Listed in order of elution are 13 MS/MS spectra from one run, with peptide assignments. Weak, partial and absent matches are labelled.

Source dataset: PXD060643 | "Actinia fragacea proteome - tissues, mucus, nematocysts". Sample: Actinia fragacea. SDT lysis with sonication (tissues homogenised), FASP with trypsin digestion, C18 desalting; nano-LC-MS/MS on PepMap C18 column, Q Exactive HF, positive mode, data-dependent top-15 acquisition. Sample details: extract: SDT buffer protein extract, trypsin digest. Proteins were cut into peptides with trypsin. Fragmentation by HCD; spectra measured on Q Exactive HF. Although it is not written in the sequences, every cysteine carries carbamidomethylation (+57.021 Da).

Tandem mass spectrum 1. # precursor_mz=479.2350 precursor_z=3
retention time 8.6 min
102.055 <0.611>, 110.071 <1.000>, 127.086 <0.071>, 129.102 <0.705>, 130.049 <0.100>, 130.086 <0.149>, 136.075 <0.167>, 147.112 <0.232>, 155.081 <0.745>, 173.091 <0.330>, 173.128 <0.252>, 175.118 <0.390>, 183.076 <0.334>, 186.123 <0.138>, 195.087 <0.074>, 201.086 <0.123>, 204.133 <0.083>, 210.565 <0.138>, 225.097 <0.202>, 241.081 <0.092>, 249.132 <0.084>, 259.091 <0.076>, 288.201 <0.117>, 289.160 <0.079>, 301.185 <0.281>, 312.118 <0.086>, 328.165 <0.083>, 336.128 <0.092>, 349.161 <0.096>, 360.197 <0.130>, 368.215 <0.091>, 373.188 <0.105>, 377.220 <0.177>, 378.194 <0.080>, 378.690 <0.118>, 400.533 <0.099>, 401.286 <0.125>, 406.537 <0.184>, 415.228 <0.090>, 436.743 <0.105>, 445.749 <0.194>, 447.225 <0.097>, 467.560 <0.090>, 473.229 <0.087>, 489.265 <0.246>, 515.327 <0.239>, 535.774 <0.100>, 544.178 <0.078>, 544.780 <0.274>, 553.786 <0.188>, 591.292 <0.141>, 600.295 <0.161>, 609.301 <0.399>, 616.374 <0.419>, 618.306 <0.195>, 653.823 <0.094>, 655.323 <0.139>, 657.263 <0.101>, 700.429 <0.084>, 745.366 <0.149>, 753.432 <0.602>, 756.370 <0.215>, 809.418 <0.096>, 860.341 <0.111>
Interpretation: EAEESHHTNIIR, secure
Chemical formula: C59H94N20O22 | Monoisotopic mass: 1434.6852 Da | Precursor mass error: -1.4 ppm | Bonds covered: 11 of 11 | Peptide ends: one end was not made by the enzyme | Residues the ladder does not order: none
Fragment ions: 110.07 is imm(H), 102.06 is a1, 753.43 is y6, 616.37 is y5, 609.30 is y10-18^2, 175.12 is y1, 183.08 is b2-18, 173.09 is a2, 544.78 is y9-18^2, 489.27 is y8^2, 515.33 is y4, 225.10 is int(SH), 618.31 is y10^2, 445.75 is y7^2, 553.79 is y9^2, 377.22 is y6^2, 401.29 is y3, 201.09 is b2, 288.20 is y2, 436.74 is y7-18^2, 653.82 is y11^2, 241.08 is int(EE-18), 368.22 is y6-18^2, 473.23 is precursor-18^3, 312.12 is b3-18, 259.09 is int(EE)

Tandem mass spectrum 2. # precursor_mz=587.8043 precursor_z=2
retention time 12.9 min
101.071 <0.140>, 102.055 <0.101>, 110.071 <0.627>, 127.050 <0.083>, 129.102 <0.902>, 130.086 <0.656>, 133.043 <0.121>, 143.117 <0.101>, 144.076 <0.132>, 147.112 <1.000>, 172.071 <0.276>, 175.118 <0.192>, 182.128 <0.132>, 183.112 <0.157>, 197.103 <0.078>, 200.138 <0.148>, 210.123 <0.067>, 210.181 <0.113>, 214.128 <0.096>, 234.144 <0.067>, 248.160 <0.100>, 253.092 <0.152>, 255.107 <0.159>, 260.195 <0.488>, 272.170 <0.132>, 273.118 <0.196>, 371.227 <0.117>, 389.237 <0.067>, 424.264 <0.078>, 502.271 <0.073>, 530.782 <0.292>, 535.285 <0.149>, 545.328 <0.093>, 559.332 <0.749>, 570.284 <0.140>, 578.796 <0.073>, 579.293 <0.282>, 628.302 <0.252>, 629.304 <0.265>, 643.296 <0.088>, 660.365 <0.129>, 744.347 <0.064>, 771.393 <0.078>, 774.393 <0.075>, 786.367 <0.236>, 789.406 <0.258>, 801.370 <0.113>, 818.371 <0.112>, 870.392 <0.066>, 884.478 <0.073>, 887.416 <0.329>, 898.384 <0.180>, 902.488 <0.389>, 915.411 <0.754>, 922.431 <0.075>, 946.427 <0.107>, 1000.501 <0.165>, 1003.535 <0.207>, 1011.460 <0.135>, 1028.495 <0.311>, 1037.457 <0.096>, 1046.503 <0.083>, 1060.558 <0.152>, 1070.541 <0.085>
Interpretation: unknown

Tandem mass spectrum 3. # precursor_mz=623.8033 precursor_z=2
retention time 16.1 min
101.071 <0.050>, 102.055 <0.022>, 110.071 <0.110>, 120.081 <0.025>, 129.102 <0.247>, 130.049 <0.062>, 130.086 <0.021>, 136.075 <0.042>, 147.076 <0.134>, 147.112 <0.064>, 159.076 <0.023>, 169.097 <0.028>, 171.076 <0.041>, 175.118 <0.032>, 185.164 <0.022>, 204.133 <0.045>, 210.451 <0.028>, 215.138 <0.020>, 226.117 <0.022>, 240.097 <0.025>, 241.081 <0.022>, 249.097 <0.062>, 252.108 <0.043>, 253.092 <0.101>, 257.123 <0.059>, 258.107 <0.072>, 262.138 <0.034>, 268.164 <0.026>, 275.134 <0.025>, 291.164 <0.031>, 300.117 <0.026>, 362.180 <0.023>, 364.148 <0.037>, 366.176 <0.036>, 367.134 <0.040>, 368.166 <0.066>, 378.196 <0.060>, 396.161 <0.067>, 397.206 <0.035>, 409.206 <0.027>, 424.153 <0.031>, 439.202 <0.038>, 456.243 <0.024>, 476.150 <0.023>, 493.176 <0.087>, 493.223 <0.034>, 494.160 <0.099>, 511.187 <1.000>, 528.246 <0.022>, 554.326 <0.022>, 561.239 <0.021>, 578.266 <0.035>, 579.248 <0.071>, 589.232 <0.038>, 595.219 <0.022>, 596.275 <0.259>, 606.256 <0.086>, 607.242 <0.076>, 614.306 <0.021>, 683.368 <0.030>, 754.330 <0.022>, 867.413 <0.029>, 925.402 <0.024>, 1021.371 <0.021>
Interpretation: ASKPAVEMGTQQ, favoured
Fragment ions: 147.08 is y1, 258.11 is y2-17, 130.05 is y1-17, 257.12 is y2-18, 101.07 is imm(Q), 683.37 is b7, 275.13 is y2, 159.08 is b2, 102.06 is imm(E), 554.33 is b6

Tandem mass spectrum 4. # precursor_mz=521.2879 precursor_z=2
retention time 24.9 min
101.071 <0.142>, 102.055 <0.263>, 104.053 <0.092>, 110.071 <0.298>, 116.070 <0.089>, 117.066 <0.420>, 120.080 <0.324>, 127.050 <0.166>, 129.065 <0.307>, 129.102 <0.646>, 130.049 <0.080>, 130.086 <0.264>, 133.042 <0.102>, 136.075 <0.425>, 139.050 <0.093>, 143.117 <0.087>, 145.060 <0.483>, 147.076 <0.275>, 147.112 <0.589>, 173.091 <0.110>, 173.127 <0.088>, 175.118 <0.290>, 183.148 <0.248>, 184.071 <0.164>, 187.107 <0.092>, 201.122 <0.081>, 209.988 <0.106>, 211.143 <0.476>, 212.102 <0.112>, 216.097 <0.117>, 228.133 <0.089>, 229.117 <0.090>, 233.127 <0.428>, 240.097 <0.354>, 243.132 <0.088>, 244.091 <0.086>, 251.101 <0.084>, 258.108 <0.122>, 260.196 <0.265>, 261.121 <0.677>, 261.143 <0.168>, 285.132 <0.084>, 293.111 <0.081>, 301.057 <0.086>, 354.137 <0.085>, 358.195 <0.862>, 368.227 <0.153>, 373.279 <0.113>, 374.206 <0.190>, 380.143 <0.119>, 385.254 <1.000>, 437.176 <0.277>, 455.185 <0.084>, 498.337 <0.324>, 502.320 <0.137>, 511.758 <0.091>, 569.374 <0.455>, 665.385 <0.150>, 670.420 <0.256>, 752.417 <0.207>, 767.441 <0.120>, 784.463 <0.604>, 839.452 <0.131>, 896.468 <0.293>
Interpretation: EQNTAIPLR, secure
Chemical formula: C44H76N14O15 | Monoisotopic mass: 1040.5615 Da | Precursor mass error: -0.2 ppm | Bonds covered: 6 of 8 | Peptide ends: one end was not made by the enzyme | Residues the ladder does not order: E1-Q2, P7-L8
Fragment ions: 385.25 is y3, 784.46 is y7, 569.37 is y5, 240.10 is b2-18, 498.34 is y4, 175.12 is y1, 102.06 is a1, 670.42 is y6, 368.23 is y3-17, 101.07 is imm(Q), 258.11 is b2, 767.44 is y7-17, 354.14 is b3-18, 455.19 is b4-18

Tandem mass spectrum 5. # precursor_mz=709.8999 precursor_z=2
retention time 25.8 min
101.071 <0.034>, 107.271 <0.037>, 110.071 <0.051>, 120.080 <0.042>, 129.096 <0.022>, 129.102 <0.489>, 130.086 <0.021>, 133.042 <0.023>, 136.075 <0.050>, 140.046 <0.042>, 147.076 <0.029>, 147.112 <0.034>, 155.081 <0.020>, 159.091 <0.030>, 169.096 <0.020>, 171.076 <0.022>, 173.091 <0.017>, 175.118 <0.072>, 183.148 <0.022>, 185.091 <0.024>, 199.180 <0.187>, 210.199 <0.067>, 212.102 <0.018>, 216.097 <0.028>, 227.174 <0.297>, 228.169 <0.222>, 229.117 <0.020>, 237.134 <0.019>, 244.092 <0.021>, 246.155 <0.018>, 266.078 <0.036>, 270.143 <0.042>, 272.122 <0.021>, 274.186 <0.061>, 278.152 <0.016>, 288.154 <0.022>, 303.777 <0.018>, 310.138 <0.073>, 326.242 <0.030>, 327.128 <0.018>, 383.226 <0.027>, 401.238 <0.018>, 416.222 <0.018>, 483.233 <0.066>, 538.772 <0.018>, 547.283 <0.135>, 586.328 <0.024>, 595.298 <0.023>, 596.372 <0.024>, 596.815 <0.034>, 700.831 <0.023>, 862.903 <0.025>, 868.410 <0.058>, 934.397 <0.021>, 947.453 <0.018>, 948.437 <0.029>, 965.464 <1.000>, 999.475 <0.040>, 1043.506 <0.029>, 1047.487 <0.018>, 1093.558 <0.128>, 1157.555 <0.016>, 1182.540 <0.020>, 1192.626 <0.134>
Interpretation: LIVKPSNTYEVR, secure
Chemical formula: C64H107N17O19 | Monoisotopic mass: 1417.7929 Da | Precursor mass error: -5.4 ppm | Bonds covered: 6 of 11 | Peptide ends: one end was not made by the enzyme | Residues the ladder does not order: S6-E10
Fragment ions: 965.46 is y8, 227.17 is b2, 228.17 is int(VK), 199.18 is a2, 547.28 is y9^2, 1192.63 is y10, 1093.56 is y9, 175.12 is y1, 483.23 is y8^2, 274.19 is y2, 868.41 is y7, 136.08 is imm(Y), 596.82 is y10^2, 326.24 is b3, 948.44 is y8-17, 216.10 is int(NT), 185.09 is int(PS), 229.12 is int(EV), 947.45 is y8-18, 538.77 is y9-17^2

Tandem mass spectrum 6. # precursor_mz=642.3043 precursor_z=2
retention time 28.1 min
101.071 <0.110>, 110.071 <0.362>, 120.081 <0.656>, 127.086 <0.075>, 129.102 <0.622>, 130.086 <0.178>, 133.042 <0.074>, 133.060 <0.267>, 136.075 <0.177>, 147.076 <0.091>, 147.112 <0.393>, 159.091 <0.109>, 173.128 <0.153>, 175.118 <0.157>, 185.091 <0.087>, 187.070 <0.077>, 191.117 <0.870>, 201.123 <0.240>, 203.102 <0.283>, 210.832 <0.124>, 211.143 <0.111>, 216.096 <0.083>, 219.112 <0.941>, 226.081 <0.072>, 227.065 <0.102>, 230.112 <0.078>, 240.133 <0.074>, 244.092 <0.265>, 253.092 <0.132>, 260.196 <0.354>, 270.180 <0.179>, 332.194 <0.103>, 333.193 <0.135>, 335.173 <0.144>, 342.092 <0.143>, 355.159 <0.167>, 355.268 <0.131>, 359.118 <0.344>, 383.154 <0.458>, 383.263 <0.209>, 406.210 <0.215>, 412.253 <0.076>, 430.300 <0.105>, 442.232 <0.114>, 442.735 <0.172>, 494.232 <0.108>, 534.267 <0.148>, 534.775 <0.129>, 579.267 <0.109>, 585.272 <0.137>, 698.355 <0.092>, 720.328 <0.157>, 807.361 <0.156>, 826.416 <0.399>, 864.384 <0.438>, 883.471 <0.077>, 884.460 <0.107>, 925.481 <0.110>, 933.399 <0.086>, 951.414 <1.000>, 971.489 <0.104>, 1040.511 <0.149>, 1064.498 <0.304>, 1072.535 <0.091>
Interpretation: AFLSGSGEQAGMK picked at isotope +1, probable
Chemical formula: C54H87N15O19S | Monoisotopic mass: 1281.6023 Da | Bonds covered: 9 of 12 | Residues the ladder does not order: A1-F2, G7-E8, G11-M12
Fragment ions: 951.41 is y10, 219.11 is b2, 191.12 is a2, 120.08 is imm(F), 129.10 is y1-18, 864.38 is y9, 147.11 is y1, 1064.50 is y11, 201.12 is int(LS), 406.21 is y4, 130.09 is y1-17, 720.33 is y7, 807.36 is y8, 173.13 is int(LS-28), 534.27 is y5, 335.17 is y3, 101.07 is imm(Q), 332.19 is b3, 933.40 is y10-18, 187.07 is int(GE)

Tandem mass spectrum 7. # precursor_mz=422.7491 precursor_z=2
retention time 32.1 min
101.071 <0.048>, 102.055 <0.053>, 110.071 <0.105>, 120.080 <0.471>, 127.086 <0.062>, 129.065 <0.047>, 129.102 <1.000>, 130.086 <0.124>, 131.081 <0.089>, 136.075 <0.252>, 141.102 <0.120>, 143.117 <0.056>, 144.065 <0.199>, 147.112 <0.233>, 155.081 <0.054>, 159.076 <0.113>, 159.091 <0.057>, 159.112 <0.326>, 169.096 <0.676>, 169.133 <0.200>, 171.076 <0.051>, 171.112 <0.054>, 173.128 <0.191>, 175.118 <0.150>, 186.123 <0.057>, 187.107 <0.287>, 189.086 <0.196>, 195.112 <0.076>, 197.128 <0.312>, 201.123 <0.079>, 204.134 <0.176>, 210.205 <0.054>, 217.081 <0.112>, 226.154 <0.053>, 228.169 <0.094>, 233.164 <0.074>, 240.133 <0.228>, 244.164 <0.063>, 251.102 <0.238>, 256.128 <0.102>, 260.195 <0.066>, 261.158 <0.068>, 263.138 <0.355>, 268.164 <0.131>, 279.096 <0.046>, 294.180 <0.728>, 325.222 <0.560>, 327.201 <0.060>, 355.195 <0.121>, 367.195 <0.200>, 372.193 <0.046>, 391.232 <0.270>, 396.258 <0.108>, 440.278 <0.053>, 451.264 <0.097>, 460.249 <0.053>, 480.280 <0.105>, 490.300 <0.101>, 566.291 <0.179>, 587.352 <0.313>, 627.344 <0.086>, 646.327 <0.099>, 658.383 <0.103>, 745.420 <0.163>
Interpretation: VSAPVKPF, secure
Chemical formula: C41H65N9O10 | Monoisotopic mass: 843.4854 Da | Precursor mass error: -2.1 ppm | Bonds covered: 6 of 7 | Peptide ends: one end was not made by the enzyme | Residues the ladder does not order: P7-F8
Fragment ions: 294.18 is y5^2, 169.10 is b2-18, 325.22 is int(PVK), 120.08 is imm(F), 263.14 is y2, 159.11 is a2, 587.35 is y5, 187.11 is b2, 391.23 is y3, 240.13 is b3-18, 745.42 is y7, 268.16 is int(APV), 355.20 is b4, 396.26 is int(APVK), 658.38 is y6, 256.13 is int(SAP), 490.30 is y4, 327.20 is a4

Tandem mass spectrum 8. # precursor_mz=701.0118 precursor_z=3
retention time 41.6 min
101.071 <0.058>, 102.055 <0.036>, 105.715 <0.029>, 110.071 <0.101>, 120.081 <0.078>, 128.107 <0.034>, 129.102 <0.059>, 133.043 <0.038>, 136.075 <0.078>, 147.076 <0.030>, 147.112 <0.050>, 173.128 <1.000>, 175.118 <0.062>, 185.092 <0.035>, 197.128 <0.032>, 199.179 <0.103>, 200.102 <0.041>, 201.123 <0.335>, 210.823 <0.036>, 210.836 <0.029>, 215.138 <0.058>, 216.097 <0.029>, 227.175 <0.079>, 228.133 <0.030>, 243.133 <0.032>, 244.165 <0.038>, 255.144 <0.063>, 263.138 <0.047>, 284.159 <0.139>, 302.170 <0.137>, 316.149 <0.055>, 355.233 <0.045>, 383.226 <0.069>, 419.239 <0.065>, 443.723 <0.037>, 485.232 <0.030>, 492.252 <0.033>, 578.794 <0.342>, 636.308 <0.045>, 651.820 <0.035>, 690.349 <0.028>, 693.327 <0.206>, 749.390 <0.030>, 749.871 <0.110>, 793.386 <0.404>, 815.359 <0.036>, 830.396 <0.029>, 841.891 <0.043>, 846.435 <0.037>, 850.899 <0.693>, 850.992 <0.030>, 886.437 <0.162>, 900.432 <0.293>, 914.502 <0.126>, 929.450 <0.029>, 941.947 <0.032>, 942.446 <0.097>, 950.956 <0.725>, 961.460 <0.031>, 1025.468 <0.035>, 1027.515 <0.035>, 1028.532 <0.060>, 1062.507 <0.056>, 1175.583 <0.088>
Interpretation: SITVDSINDNRPPGSEFPR, secure
Chemical formula: C89H141N27O32 | Monoisotopic mass: 2100.0236 Da | Precursor mass error: -4.8 ppm | Bonds covered: 11 of 18 | Peptide ends: one end was not made by the enzyme | Residues the ladder does not order: S1-I2, N10-R11, P12-E16, F17-P18
Fragment ions: 173.13 is a2, 950.96 is y17^2, 850.90 is y15^2, 793.39 is y14^2, 578.79 is y10^2, 201.12 is b2, 900.43 is y16^2, 693.33 is y12^2, 886.44 is y8, 284.16 is b3-18, 302.17 is b3, 749.87 is y13^2, 942.45 is y17-17^2, 120.08 is imm(F), 383.23 is b4-18, 419.24 is y3, 255.14 is y2-17, 175.12 is y1, 215.14 is int(IT), 316.15 is int(TVD), 636.31 is y11^2, 841.89 is b16^2, 443.72 is y8^2, 102.06 is imm(E), 941.95 is y17-18^2, 197.13 is int(IT-18), 228.13 is int(IN)

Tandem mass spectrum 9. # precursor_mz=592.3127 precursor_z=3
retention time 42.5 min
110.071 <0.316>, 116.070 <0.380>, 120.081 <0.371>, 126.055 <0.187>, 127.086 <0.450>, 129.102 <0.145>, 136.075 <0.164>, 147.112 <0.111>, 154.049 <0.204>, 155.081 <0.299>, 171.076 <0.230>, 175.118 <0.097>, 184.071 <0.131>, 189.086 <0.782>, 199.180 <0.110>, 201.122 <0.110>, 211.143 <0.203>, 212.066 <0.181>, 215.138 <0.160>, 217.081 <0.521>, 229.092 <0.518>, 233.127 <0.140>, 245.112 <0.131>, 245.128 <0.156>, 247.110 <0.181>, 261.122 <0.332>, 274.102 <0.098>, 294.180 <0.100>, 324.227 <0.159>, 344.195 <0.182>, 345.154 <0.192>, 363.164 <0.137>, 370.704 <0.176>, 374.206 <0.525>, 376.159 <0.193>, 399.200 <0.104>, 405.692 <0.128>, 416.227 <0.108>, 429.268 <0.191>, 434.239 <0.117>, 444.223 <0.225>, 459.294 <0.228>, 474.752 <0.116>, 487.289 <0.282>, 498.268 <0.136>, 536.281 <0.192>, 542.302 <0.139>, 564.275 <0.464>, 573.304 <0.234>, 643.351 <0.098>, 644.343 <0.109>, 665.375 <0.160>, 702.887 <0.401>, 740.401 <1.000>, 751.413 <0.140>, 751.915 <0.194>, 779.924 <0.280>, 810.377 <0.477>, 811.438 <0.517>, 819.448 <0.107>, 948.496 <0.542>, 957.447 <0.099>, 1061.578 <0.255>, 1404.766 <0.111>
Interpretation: SEGPPFVIHAPTGPVNR, secure
Chemical formula: C80H123N23O23 | Monoisotopic mass: 1773.9162 Da | Precursor mass error: +0.0 ppm | Bonds covered: 10 of 16 | Peptide ends: one end was not made by the enzyme | Residues the ladder does not order: S1-E2, P5-V7, G13-N16
Fragment ions: 740.40 is y7, 189.09 is a2, 948.50 is y9, 217.08 is b2, 811.44 is y8, 702.89 is y13^2, 120.08 is imm(F), 110.07 is imm(H), 779.92 is y15^2, 1061.58 is y10, 751.92 is y14^2+i, 344.20 is int(PFV), 370.70 is y7^2, 665.38 is int(PFVIHA), 751.41 is y14^2, 542.30 is y5, 474.75 is y9^2, 1404.77 is y13, 399.20 is int(GPPF), 643.35 is y6, 274.10 is b3, 175.12 is y1

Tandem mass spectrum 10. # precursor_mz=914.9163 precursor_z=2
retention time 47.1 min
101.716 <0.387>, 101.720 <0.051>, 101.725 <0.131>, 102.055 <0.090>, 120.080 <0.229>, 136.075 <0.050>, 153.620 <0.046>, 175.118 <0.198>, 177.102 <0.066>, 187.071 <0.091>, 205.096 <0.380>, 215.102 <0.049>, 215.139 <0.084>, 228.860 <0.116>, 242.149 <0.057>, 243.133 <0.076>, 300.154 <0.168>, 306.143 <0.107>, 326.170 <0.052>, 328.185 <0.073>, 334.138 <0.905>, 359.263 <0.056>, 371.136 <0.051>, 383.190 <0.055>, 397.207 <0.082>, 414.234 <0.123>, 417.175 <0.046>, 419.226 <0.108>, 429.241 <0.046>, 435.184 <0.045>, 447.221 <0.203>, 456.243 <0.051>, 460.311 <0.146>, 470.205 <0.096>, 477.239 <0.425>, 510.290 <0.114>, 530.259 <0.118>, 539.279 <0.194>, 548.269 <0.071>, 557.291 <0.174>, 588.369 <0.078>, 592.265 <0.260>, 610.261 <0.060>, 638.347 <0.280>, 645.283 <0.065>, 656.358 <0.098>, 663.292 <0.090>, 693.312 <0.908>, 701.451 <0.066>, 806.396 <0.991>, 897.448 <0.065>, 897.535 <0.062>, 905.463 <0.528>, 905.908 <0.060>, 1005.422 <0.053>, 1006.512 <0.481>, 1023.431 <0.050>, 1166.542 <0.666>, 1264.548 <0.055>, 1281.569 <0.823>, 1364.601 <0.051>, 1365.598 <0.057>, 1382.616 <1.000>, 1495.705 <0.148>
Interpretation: no confident match

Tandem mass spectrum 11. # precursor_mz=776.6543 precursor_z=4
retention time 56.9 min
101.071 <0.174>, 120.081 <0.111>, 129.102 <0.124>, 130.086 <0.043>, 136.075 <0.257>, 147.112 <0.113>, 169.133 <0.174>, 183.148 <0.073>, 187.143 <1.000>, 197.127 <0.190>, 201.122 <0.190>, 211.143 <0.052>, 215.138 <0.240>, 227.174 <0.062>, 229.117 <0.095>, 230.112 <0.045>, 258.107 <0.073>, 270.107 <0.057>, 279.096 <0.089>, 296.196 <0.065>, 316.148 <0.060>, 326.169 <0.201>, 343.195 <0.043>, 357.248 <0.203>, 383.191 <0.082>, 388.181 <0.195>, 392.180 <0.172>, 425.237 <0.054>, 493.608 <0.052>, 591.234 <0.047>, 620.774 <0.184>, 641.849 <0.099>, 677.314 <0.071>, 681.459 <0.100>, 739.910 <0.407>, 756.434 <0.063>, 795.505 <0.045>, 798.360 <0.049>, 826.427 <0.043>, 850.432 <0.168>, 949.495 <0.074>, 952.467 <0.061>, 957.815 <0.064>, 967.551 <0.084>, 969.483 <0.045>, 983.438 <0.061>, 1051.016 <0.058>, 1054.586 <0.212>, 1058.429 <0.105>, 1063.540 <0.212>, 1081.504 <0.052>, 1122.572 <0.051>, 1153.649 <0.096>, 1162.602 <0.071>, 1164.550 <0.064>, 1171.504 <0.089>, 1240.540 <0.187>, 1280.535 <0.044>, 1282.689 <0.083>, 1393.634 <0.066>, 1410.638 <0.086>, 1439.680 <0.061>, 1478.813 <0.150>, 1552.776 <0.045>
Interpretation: TIQEGINFDKYDSIPVEVSGDNPVKPIK picked at isotope +1, probable
Chemical formula: C139H220N34O46 | Monoisotopic mass: 3101.5921 Da | Bonds covered: 11 of 27 | Residues the ladder does not order: T1-I2, E4-I14, P15-V16, G20-D21, P23-K25, P26-I27
Fragment ions: 187.14 is a2, 739.91 is y14^2, 136.08 is imm(Y), 215.14 is b2, 1054.59 is y10, 357.25 is y3, 326.17 is b3-17, 197.13 is b2-18, 201.12 is int(SI), 101.07 is imm(Q), 1478.81 is y14, 129.10 is y1-18, 147.11 is y1, 120.08 is imm(F), 681.46 is y6, 641.85 is y12^2, 1153.65 is y11, 229.12 is int(VE), 279.10 is int(YD), 967.55 is y9, 1282.69 is y12, 258.11 is int(QE), 183.15 is int(IP-28), 316.15 is int(DSI), 425.24 is int(PVEV), 211.14 is int(IP), 493.61 is y14^3, 795.51 is y7, 230.11 is int(QE-28), 343.20 is b3, 130.09 is y1-17

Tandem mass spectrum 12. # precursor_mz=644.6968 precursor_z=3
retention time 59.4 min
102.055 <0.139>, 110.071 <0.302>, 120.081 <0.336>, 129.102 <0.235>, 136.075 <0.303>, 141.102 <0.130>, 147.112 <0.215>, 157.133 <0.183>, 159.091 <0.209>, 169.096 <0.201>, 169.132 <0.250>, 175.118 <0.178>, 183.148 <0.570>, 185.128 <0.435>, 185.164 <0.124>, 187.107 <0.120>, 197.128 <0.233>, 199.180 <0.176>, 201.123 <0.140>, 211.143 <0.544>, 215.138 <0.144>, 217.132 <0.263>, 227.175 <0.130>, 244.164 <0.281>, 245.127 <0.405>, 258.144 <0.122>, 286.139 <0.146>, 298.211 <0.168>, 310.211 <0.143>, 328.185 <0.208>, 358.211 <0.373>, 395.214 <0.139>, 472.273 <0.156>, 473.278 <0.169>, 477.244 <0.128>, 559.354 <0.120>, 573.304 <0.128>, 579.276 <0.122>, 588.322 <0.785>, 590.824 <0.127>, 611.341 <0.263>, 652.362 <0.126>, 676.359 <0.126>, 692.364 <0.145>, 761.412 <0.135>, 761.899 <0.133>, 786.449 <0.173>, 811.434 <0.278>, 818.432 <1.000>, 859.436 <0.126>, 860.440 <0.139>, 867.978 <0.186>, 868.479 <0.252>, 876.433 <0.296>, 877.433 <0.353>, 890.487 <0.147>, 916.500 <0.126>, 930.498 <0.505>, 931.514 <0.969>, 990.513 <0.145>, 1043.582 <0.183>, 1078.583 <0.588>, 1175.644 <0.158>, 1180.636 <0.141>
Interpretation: VPLVNEVHIGSPVIGSWK picked at isotope +1, secure
Chemical formula: C90H143N23O24 | Monoisotopic mass: 1930.0676 Da | Bonds covered: 11 of 17 | Residues the ladder does not order: N5-E6, G10-S11, P12-I14, G15-W17
Fragment ions: 930.50 is y9, 110.07 is imm(H), 811.43 is y15^2, 611.34 is y17^3, 868.48 is y16^2+i, 169.13 is a2, 129.10 is y1-18, 197.13 is b2, 147.11 is y1, 159.09 is imm(W), 867.98 is y16^2, 1043.58 is y10, 786.45 is y7, 310.21 is b3, 1180.64 is y11, 102.06 is imm(E), 761.90 is y14^2, 477.24 is y4, 573.30 is y5-17, 590.82 is y11^2, 916.50 is y17^2, 652.36 is b6, 258.14 is int(IGS)

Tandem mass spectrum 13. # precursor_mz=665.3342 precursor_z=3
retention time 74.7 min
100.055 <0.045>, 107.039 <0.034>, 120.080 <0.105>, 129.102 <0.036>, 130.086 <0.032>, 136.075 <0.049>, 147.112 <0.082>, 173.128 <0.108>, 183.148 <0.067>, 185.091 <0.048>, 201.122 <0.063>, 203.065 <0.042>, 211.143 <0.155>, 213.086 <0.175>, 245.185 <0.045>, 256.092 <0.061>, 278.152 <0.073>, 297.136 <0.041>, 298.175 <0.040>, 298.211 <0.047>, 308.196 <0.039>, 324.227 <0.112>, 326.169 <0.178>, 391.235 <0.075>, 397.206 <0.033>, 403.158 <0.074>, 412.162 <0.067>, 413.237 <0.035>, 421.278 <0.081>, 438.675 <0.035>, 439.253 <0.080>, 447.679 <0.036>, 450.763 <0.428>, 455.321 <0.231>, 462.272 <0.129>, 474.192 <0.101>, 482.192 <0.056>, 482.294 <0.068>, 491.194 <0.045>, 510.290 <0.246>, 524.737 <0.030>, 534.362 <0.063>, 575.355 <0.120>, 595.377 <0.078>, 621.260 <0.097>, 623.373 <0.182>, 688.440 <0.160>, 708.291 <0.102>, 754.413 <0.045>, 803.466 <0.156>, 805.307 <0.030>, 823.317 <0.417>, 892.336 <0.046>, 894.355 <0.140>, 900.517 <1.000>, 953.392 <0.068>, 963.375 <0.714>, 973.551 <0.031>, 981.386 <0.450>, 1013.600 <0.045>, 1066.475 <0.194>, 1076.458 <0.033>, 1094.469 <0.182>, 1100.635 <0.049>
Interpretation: SRDDFSDASLPDILALMK, secure
Chemical formula: C86H140N22O30S | Monoisotopic mass: 1992.9826 Da | Precursor mass error: -0.9 ppm | Bonds covered: 14 of 17 | Peptide ends: one end was not made by the enzyme | Residues the ladder does not order: S1-D4
Fragment ions: 900.52 is y8, 963.38 is b9-18, 981.39 is b9, 450.76 is y8^2, 823.32 is b7, 510.29 is int(PDILA), 1066.48 is a10, 1094.47 is b10, 623.37 is int(PDILAL), 326.17 is int(LPD), 213.09 is int(PD), 688.44 is y6, 803.47 is y7, 211.14 is int(LP), 894.36 is b8, 462.27 is y4, 575.36 is y5, 173.13 is int(SL-28), 120.08 is imm(F), 708.29 is b6, 474.19 is b4, 621.26 is b5, 147.11 is y1, 439.25 is int(LPDI), 391.24 is y3, 403.16 is b7-18^2, 278.15 is y2, 953.39 is a9, 183.15 is int(LP-28), 412.16 is b7^2, 201.12 is int(SL), 482.19 is b9-18^2, 1100.64 is y10, 185.09 is int(PD-28), 298.21 is int(ILA), 491.19 is b9^2, 1013.60 is y9, 203.07 is int(SD), 298.18 is int(SLP), 129.10 is y1-18, 447.68 is b8^2, 438.68 is b8-18^2, 413.24 is int(DILA), 1076.46 is b10-18, 130.09 is y1-17, 805.31 is b7-18